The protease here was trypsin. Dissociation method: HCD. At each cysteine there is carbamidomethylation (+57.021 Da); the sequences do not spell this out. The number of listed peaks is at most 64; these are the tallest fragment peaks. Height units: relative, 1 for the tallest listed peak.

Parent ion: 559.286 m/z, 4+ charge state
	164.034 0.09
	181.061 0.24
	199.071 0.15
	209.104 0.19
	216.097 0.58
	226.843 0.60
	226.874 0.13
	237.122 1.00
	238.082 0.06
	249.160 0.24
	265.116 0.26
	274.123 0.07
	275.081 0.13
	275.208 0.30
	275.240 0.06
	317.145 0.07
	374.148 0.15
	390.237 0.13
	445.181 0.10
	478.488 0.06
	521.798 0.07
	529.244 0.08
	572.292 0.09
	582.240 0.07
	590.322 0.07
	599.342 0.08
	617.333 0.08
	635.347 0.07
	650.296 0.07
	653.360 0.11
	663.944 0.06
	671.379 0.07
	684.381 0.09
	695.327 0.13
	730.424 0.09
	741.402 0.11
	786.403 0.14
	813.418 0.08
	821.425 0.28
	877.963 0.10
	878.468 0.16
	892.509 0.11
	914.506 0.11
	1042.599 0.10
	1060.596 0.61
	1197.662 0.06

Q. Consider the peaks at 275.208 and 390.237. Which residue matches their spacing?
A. Difference 115.029, in line with aspartate (D) (residue mass 115.027).

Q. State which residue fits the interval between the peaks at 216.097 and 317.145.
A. The spacing of 101.048 matches threonine (T), whose residue mass is 101.048.

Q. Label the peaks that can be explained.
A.
| m/z | ion |
|---|---|
| 275.208 | y(2) |
| 390.237 | y(3) |
| 892.509 | y(8) |
| 1060.596 | y(10) |
| 1197.662 | y(11) |
| 599.342 | y(11) 2+ |
| 684.381 | y(13) 2+ |
| 741.402 | y(14) 2+ |
| 821.425 | y(15) 2+ |
| 877.963 | y(16) 2+ |
| 216.097 | b(2) |
| 317.145 | b(3) |
| 1042.599 | y(10)-H2O |
| 521.798 | y(10)-H2O 2+ |
| 590.322 | y(11)-H2O 2+ |
| 199.071 | b(2)-NH3 |
| 374.148 | int. CNV |
| 878.468 | y(16) 2+ 13C |

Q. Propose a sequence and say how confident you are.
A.
1. SQTYICNVAHPASSTKVDKK (confidence 0.99)

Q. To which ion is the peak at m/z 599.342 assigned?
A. m/z 599.342: y(11) 2+, the last 11 residues (HPASSTKVDKK), charge 2+.

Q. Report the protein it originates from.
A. Ig-like domain-containing protein (H9GZT5), residues 174 to 193; it is shared, with other genes numbering 2.